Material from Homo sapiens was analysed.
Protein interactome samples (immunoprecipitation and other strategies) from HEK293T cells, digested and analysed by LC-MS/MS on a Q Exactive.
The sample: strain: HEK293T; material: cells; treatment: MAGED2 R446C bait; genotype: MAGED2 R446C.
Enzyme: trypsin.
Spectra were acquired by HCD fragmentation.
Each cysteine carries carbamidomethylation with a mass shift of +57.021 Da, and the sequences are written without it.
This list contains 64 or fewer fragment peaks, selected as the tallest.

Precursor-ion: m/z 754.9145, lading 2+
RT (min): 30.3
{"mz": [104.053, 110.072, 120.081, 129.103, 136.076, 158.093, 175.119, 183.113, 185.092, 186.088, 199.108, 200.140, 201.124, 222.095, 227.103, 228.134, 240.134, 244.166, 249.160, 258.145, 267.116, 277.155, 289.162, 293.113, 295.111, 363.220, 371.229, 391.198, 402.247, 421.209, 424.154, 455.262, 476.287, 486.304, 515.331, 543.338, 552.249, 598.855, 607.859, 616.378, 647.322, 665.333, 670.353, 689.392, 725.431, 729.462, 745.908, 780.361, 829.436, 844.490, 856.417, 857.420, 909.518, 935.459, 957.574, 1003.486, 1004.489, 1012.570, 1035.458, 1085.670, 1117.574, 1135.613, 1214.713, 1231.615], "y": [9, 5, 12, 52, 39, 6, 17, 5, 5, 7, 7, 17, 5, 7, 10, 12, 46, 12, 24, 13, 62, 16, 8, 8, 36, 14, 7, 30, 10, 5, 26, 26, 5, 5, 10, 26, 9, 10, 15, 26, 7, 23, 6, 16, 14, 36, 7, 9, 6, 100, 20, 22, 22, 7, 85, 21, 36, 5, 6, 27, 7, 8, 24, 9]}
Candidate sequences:
#1 MYEKIDLTLLNR: secure, 99%
Mods: none
Monoisotopic mass: 1507.8069 Da
From protein: Pre-mRNA-processing-splicing factor 8 (PRPF8, Q6P2Q9)
Organism: Homo sapiens
Order taken from the database: none
Labelled peaks: [(175.119, "y1"), (289.162, "y2"), (402.247, "y3"), (515.331, "y4"), (616.378, "y5"), (729.462, "y6"), (844.490, "y7"), (957.574, "y8"), (1085.670, "y9"), (543.338, "y9++"), (1214.713, "y10"), (607.859, "y10++"), (689.392, "y11++"), (295.111, "b2"), (424.154, "b3"), (552.249, "b4"), (665.333, "b5"), (780.361, "b6"), (158.093, "y1-NH3"), (598.855, "y10-H2O++"), (647.322, "b5-H2O"), (267.116, "a2"), (745.908, "parent-H2O++"), (200.140, "LN-CO internal"), (228.134, "LN internal"), (240.134, "EK-H2O internal"), (258.145, "EK internal"), (293.113, "YE internal"), (371.229, "EKI internal"), (421.209, "YEK internal"), (104.053, "M immonium"), (136.076, "Y immonium")]